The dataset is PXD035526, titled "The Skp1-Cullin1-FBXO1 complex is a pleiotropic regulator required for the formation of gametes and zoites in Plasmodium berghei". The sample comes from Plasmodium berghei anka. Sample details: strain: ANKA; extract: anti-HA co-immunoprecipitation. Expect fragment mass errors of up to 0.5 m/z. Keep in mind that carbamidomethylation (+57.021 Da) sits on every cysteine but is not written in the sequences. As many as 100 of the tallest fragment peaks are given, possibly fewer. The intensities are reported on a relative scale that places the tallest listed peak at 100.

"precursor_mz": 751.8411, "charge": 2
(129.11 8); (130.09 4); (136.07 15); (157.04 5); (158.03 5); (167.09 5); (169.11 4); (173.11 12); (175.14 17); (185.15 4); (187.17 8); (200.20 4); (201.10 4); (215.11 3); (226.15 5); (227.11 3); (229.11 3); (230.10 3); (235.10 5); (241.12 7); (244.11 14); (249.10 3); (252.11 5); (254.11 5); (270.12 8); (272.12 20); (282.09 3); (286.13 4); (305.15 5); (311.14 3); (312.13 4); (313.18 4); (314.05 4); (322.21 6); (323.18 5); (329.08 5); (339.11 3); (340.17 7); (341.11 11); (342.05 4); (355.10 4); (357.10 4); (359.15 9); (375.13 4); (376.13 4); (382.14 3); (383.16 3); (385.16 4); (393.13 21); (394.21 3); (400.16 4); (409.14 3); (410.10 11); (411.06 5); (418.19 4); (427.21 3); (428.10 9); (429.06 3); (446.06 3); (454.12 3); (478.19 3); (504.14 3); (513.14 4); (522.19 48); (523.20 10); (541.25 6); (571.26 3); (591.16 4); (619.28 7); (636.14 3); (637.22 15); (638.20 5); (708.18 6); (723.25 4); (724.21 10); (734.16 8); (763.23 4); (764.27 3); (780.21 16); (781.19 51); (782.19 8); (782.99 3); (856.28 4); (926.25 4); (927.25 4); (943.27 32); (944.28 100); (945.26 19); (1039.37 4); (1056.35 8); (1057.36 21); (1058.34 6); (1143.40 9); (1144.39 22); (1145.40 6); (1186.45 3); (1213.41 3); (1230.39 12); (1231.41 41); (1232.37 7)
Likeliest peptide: DGVSSIYGSN[+0.9840]EAFR (near certain)
Molecular formula: C64H95N17O25 | Monoisotopic mass: 1501.6685 Da | Intensity explained: 64% | Bonds covered: 12 of 13 | Order not shown by the fragments: D1-G2
Assigned peaks:
ion	m/z
y(1)	175.14
y(2)	322.21
y(3)	393.13
y(4)	522.19
y(5)	637.22
y(6)	724.21
y(7)	781.19
y(8)	944.28
y(9)	1057.36
y(10)	1144.39
y(11)	1231.41
b(2)	173.11
b(3)	272.12
b(4)	359.15
b(5)	446.06
y(1)-18	157.04
y(2)-17	305.15
y(3)-18	375.13
y(4)-18	504.14
y(5)-18	619.28
y(7)-18	763.23
y(8)-18	926.25
y(9)-18	1039.37
y(11)-18	1213.41
b(3)-18	254.11
b(4)-18	341.11
b(5)-18	428.10
b(6)-18	541.25
a(3)	244.11
a(5)	418.19
Y immonium	136.07
y(3) iso1	394.21
b(5)-18 iso1	429.06
y(4) iso1	523.20
y(5) iso1	638.20
y(7) iso1	782.19
y(8) iso1	945.26
y(9) iso1	1058.34
y(10) iso1	1145.40
y(11) iso1	1232.37